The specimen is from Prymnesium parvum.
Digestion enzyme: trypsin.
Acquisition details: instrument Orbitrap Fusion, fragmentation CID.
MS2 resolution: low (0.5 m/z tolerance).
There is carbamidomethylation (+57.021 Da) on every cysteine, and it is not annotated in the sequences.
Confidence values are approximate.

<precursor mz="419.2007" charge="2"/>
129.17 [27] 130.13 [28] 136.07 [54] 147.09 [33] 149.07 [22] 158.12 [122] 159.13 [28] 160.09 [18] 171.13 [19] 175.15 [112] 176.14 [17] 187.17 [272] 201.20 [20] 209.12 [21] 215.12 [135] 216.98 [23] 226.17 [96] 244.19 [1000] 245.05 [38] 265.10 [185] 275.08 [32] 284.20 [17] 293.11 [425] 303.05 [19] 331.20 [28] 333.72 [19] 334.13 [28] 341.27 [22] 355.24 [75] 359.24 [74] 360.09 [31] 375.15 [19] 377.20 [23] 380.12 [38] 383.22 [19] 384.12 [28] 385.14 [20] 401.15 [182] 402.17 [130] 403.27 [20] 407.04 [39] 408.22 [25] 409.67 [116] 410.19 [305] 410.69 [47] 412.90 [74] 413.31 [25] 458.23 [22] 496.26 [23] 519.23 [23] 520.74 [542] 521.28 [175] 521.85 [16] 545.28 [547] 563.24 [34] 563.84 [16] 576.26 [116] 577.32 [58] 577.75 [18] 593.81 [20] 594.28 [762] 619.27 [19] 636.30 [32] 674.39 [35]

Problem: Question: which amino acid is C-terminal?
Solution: Lysine, K.

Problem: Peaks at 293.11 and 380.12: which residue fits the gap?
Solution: Measured gap 87.01 versus residue mass 87.03: a match to serine (S).

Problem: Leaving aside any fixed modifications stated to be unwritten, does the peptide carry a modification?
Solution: Nope.

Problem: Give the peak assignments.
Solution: y1 +K 147.09, y2 +P 244.19, y3 +D 359.24, y4 +V 458.23, y5 +S 545.28, y6 +E 674.39, b2 +YE 293.11, b3 +S 380.12, b5 +VD 594.28, y1-H2O 129.17, y1-NH3 130.13, y2-H2O 226.17, y3-H2O 341.27, b2-H2O 275.08, b5-H2O 576.26, a2 265.10, prec-H2O^2 410.19, b5-H2O 13C 577.32

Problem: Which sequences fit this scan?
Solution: YESVDPK, 99%

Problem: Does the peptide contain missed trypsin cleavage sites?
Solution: Missed sites: 0.

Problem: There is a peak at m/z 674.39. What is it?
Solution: You are looking at y6 at m/z 674.39, which corresponds to the last 6 residues (ESVDPK), charge 1+.